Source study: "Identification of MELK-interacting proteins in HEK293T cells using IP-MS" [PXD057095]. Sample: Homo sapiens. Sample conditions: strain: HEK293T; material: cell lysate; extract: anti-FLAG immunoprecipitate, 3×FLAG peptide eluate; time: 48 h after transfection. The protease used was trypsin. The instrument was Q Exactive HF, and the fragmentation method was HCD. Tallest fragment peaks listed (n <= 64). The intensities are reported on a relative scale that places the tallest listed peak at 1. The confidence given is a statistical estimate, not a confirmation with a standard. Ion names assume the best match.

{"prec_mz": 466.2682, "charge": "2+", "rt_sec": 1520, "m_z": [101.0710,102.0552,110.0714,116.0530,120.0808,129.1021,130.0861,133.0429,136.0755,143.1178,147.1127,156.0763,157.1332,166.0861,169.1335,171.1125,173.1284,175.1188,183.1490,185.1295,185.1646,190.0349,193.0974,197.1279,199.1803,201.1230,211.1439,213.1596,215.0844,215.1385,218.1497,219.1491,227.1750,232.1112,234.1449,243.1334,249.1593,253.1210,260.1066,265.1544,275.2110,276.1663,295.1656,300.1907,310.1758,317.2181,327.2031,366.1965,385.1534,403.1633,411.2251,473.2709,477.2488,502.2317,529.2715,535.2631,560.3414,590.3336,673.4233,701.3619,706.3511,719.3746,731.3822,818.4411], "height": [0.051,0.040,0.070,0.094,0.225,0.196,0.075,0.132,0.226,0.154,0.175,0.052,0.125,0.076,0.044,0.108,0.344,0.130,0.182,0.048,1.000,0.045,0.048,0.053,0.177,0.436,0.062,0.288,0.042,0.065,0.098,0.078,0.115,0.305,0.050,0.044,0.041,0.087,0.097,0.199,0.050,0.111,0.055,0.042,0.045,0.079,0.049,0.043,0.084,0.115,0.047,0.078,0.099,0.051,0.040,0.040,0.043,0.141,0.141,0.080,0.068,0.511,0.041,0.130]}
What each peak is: 147.1127 is y1; 218.1497 is y2; 317.2181 is y3; 477.2488 is y4; 590.3336 is y5; 719.3746 is y6; 818.4411 is y7; 213.1596 is b2; 129.1021 is y1-H2O; 130.0861 is y1-NH3; 201.1230 is y2-NH3; 300.1907 is y3-NH3; 701.3619 is y6-H2O; 185.1646 is a2; 385.1534 is ELC(cam)-H2O internal; 403.1633 is ELC(cam) internal; 502.2317 is VELC(cam) internal; 102.0552 is Imm-E; 133.0429 is Imm-C(cam)
Possible sequences: {"LVELC(cam)VAK": "99%"}
Monoisotopic mass: 930.5208 Da
Mass error: +1.1 ppm
Matched intensity: 47%
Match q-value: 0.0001
Order not shown by the fragments: none